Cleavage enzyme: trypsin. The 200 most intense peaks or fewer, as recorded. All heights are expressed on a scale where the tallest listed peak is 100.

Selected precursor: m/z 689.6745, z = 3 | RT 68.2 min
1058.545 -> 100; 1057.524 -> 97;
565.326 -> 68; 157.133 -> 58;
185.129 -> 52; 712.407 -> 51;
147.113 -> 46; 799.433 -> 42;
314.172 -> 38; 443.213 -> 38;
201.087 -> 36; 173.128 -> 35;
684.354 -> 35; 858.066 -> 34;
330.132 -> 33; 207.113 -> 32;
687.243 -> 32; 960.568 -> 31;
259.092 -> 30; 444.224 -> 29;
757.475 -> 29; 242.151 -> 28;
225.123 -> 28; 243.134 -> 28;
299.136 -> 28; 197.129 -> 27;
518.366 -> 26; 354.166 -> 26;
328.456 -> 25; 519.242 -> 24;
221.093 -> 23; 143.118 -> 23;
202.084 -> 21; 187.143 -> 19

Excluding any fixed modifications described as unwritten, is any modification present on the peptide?
No, nothing to report.

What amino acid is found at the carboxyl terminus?
Lysine, written K.

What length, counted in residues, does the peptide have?
18 residues in total.

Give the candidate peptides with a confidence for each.
IAEELQYYGSNSFASFIK
Reliability: 99%

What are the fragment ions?
y(10)	1057.524
y(5)	565.326
a(2)	157.133
b(2)	185.129
y(6)	712.407
y(1)	147.113
y(7)	799.433
b(3)	314.172
b(4)	443.213
int(AE)	201.087
b(6)	684.354
int(EE)	259.092
int(LQ)	242.151
int(EL-H2O)	225.123
int(EL)	243.134
int(YG)	221.093

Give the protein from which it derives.
UPF0174 protein HP_1588 (HP_1588, O26107, Helicobacter pylori), residues 61 to 78.